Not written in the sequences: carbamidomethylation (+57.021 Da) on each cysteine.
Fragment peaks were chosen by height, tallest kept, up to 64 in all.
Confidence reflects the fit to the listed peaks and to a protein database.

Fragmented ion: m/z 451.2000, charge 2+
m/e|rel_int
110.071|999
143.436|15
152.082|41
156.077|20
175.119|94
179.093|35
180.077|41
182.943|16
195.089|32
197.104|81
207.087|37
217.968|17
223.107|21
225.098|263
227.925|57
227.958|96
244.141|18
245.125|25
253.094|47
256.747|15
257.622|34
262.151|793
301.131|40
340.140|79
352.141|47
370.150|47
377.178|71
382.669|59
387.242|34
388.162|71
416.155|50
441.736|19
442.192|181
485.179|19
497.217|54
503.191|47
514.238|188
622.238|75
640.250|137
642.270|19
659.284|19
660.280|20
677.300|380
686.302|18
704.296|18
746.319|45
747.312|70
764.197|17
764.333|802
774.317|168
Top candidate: HSYHDSR 0.99
Calculated mass: 900.3838 Da | Precursor error: +1.8 ppm | Intensity explained: 84% | Bond coverage: 6 of 6 | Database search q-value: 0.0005 | Protein: Septin-6 (Septin6, Q9R1T4) | Precursor neutral mass: 900.385 Da | Peptide ends: one end was not made by the enzyme
Explained peaks:
110.07  imm(H)
175.12  y1
197.10  a2
207.09  b2-H2O
225.10  b2
244.14  y2-H2O
245.13  y2-NH3
253.09  HD internal
257.62  y4(2+)
262.15  y2
301.13  YH internal
370.15  b3-H2O
377.18  y3
382.67  y6(2+)
388.16  b3
416.16  YHD internal
442.19  precursor-H2O(2+)
503.19  SYHD internal
514.24  y4
622.24  b5-H2O
640.25  b5
659.28  y5-H2O
660.28  y5-NH3
677.30  y5
746.32  y6-H2O
747.31  y6-NH3
764.33  y6

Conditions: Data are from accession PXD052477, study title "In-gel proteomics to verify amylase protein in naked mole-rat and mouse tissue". The study covers Mus musculus and Heterocephalus glaber. Recorded for this sample: extract: in-gel tryptic digest. Proteolytic enzyme: trypsin. Mass spectrometer: Orbitrap Exploris 480. Fragmentation method: HCD.